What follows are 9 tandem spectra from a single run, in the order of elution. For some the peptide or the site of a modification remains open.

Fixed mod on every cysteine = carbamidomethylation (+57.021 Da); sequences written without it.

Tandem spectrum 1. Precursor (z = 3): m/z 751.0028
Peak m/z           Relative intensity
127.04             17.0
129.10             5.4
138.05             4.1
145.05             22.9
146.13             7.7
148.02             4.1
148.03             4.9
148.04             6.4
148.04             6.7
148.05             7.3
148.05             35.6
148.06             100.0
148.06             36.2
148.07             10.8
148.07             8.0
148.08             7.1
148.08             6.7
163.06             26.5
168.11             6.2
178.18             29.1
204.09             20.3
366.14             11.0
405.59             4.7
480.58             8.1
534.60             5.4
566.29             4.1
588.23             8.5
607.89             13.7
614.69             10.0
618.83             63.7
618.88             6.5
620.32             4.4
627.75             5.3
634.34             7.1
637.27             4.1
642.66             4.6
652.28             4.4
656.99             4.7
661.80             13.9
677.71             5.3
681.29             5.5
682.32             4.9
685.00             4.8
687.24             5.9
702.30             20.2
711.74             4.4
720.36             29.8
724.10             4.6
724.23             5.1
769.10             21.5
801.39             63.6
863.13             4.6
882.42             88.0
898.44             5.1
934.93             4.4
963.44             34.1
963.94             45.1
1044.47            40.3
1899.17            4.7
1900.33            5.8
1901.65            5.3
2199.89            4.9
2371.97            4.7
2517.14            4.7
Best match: not identified

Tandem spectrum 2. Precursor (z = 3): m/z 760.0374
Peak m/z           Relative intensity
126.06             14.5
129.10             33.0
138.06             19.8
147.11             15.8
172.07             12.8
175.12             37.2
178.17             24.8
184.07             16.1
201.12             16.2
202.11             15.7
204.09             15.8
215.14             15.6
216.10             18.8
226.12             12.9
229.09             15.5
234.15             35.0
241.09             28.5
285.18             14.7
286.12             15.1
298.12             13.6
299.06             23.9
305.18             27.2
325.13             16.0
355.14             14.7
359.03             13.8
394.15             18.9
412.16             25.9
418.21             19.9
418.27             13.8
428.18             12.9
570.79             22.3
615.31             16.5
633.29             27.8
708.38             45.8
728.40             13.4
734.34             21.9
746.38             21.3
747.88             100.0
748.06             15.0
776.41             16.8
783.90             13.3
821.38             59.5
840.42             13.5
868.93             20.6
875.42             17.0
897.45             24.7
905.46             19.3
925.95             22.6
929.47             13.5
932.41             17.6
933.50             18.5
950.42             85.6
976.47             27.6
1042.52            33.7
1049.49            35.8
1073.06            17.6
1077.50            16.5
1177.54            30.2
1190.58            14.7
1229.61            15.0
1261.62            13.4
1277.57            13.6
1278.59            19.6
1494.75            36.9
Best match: no confident match

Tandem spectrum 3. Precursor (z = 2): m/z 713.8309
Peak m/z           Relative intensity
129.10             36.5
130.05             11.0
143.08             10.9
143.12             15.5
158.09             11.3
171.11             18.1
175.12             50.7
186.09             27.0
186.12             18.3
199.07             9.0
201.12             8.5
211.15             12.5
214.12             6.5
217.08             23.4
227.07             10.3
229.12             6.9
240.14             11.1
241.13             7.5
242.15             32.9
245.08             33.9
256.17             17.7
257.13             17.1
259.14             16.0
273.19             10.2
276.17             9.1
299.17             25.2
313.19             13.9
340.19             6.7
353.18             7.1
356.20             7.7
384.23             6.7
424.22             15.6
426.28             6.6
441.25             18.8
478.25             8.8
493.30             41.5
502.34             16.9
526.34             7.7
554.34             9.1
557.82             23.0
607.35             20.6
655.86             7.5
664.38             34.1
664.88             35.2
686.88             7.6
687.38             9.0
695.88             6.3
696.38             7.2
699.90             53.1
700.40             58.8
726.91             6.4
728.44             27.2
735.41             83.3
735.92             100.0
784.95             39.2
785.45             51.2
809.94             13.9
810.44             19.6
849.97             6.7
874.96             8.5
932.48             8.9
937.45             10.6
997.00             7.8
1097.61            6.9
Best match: none found

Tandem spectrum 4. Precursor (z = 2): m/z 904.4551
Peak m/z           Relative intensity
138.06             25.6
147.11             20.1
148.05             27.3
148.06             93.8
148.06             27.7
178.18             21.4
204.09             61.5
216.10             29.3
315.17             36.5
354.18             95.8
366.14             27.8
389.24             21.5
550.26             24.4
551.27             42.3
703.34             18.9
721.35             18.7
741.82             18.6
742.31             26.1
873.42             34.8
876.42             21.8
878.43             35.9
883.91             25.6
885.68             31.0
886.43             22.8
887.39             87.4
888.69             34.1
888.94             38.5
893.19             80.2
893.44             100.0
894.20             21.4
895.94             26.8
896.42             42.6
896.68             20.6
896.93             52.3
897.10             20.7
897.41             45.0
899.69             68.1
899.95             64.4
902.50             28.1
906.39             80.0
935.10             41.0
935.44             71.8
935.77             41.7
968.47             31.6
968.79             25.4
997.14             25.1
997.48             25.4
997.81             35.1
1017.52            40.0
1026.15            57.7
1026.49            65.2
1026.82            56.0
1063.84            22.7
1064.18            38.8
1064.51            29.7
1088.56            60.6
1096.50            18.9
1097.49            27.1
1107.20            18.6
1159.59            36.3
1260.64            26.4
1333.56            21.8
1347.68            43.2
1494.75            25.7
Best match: not identified

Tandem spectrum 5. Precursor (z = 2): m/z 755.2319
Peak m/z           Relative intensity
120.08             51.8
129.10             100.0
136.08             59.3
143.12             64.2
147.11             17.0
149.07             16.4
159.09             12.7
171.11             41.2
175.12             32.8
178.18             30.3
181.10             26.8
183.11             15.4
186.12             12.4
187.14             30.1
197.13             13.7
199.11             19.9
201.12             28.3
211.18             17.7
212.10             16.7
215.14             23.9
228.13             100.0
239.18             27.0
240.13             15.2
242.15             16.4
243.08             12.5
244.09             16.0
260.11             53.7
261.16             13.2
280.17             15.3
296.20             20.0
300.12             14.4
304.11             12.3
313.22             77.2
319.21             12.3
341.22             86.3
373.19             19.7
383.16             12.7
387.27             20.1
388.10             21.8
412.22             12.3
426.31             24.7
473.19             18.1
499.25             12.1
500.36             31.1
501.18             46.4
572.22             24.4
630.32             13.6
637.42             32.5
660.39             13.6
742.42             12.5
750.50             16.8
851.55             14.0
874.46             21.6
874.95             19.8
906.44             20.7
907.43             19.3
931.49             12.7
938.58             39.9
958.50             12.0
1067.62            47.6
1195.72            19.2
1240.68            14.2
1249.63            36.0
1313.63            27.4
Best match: no peptide assigned

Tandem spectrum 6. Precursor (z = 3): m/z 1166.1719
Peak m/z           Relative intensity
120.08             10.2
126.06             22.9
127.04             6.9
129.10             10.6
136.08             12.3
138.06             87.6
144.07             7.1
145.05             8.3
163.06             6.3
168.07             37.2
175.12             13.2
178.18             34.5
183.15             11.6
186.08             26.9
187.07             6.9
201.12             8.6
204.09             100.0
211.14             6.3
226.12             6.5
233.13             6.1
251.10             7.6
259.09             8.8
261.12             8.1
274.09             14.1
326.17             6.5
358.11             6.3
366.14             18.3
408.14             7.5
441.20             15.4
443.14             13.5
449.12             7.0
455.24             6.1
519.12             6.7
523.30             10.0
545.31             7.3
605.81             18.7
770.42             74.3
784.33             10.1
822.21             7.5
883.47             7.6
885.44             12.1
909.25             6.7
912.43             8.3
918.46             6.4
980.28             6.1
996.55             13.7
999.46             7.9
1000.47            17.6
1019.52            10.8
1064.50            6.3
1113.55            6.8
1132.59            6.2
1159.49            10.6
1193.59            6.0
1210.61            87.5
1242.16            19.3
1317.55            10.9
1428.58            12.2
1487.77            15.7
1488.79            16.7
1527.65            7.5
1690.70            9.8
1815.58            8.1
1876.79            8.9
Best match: no confident match

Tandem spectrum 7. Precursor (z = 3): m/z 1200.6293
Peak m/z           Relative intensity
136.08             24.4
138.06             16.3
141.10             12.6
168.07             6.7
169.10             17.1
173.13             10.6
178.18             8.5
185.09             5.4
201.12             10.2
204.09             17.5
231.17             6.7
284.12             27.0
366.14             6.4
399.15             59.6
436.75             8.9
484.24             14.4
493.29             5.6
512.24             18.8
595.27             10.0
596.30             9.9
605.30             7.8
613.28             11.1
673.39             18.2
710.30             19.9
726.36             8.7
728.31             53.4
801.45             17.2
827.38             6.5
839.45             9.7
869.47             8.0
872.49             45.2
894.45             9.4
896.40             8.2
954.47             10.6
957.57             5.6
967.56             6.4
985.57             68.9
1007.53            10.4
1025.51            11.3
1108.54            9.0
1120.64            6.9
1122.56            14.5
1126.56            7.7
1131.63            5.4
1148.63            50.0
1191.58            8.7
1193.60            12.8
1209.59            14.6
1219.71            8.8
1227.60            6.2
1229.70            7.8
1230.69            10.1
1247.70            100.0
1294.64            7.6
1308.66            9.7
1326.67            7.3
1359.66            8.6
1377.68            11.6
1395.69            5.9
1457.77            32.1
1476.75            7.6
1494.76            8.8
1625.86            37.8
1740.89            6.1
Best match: unidentified

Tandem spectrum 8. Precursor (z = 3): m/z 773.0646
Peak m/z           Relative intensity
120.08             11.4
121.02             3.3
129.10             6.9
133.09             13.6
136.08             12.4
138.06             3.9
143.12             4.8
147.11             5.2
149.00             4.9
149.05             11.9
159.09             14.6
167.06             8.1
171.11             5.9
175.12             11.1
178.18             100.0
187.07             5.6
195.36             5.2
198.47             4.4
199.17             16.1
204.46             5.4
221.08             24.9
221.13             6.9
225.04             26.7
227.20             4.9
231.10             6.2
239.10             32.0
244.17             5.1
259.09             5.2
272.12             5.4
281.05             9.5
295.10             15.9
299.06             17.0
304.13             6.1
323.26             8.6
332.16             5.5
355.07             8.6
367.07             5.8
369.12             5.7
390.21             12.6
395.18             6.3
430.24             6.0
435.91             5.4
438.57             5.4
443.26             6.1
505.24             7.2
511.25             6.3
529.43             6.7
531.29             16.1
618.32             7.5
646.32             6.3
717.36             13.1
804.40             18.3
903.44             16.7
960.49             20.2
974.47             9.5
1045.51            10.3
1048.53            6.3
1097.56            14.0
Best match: unassigned

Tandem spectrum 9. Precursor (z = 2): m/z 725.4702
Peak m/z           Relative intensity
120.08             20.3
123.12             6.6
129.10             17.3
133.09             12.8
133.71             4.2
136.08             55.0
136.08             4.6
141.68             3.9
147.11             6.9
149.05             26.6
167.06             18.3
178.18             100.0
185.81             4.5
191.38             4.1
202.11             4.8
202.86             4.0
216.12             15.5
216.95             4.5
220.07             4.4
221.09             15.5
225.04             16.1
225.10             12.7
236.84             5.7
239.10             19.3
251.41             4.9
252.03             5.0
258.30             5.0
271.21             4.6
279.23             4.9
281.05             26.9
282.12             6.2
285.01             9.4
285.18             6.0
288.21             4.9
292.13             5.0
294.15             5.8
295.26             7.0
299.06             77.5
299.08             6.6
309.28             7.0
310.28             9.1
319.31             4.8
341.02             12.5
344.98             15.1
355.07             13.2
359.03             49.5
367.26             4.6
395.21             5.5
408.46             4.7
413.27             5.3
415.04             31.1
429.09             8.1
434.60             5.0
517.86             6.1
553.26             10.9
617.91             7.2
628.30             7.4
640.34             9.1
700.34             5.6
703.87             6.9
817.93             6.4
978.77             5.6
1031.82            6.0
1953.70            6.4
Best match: no reliable match

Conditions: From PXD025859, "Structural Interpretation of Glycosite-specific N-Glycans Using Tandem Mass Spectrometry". Sample conditions: organism: Mus musculus; material: brain; treatment: hexosaminidase. The protease used was trypsin. The instrument in this experiment was Orbitrap Fusion Lumos; ions were fragmented by HCD.